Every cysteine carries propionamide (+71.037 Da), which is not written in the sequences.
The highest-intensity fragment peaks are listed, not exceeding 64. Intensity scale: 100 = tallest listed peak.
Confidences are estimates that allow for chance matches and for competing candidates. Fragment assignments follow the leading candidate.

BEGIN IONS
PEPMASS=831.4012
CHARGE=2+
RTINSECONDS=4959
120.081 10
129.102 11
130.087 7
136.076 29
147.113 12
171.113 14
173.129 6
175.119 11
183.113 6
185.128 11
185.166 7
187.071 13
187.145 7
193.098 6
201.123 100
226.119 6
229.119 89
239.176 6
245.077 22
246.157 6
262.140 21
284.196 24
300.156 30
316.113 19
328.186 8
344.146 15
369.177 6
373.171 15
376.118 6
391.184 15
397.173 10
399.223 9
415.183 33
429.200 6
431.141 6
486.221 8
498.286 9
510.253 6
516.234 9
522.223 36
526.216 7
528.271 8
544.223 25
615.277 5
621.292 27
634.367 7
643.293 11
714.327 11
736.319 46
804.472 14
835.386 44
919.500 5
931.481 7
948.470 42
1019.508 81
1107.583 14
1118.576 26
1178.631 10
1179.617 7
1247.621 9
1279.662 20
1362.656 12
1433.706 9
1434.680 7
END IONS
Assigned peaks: {"147.113": "y(1)", "262.140": "y(2)", "391.184": "y(3)", "522.223": "y(4)", "621.292": "y(5)", "736.319": "y(6)", "835.386": "y(7)", "948.470": "y(8)", "1019.508": "y(9)", "510.253": "y(9)++", "1118.576": "y(10)", "1247.621": "y(11)", "1362.656": "y(12)", "229.119": "b(2)", "300.156": "b(3)", "415.183": "b(4)", "544.223": "b(5)", "643.293": "b(6)", "714.327": "b(7)", "129.102": "y(1)-H2O", "130.087": "y(1)-NH3", "373.171": "y(3)-H2O", "397.173": "b(4)-H2O", "526.216": "b(5)-H2O", "201.123": "a(2)", "171.113": "VA internal", "185.128": "LA internal", "187.071": "AD internal", "245.077": "DE internal", "284.196": "VAL internal", "316.113": "ADE internal", "328.186": "LVD internal", "344.146": "DEV internal", "376.118": "MED internal", "399.223": "ALVD internal", "429.200": "LADE internal"}
Proposed peptides:
1. DLADEVALVDVMEDK (confidence 0.99)
Modified residues: none; Molecular formula: C70H116N16O28S; Mass error: +0.8 ppm; Matched intensity: 78%; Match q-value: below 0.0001; Organism: Bos taurus; Order taken from the database: D1-L2

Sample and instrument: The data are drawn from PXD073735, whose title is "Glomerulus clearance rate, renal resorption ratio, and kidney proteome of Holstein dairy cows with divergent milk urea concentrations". Source species: Bos taurus. Sample details: strain: German Holstein; material: kidney cortex and medulla; medium: total mixed ration, 15% crude protein. Proteins were subjected to digestion with trypsin. The mass spectrometer was Q Exactive HF.